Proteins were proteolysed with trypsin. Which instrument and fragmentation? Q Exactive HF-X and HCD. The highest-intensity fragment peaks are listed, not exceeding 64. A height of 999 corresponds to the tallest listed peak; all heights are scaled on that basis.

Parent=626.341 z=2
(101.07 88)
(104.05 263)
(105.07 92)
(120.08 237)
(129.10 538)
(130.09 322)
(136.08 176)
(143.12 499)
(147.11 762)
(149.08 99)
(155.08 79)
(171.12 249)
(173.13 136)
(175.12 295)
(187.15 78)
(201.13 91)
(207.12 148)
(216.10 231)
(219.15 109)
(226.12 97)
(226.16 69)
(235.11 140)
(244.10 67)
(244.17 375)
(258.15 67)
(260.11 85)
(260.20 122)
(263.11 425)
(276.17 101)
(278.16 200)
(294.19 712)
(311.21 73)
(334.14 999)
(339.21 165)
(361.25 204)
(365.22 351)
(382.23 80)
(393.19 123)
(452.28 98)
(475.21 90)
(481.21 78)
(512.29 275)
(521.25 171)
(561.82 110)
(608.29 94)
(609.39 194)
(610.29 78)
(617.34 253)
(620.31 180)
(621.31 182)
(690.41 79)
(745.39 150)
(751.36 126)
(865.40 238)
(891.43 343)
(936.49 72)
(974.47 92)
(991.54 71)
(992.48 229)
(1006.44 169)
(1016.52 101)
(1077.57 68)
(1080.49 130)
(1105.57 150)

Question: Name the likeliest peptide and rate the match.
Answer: ERFETLDTLK
Confidence in the match: 99%

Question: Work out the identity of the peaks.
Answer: 147.11: y1+ | 129.10: y1-H2O+ | 891.43: b7+ | 130.09: y1-NH3+ | 617.34: p-H2O++ | 120.08: Imm-F | 992.48: b8+ | 361.25: y3+ | 1105.57: b9+ | 260.20: y2+ | 561.82: y9++ | 974.47: b8-H2O+ | 690.41: y6+ | 1077.57: a9+
Probable second peptide in the scan: GLSQNMVQDMK (2+, m/z 625.81): 171.12: b2+ | 258.15: b3+ | 278.16: y2+ | 393.19: y3+ | 521.25: y4+ | 620.31: y5+ | 751.36: y6+ | 865.40: y7+ | 1080.49: y9+